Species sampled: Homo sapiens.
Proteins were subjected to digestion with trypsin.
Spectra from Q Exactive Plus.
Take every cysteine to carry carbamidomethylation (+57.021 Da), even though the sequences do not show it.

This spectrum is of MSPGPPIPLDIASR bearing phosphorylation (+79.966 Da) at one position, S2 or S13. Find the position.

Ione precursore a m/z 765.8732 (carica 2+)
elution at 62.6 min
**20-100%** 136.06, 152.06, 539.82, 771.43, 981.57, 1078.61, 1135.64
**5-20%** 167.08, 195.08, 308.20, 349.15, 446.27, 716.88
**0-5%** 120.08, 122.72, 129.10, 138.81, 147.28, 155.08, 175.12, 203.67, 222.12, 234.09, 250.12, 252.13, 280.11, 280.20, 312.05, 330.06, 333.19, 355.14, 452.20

The fragment evidence, y10²⁺ at 539.82, y7 at 771.43 and y11 at 1135.64, agrees with S2 but not with S13. Position of the modification: S2. Written out: MS(+79.97)PGPPIPLDIASR.

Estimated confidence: very high, 99%
Interpreted peaks: 155.08 int. PG, 175.12 y1, 252.13 int. PGP, 308.20 int. PPI, 333.19 y3, 355.14 b4-H3PO4, 446.27 y4, 452.20 b5-H3PO4, 539.82 y10²⁺, 716.88 precursor-H3PO4²⁺, 771.43 y7, 981.57 y9, 1078.61 y10, 1135.64 y11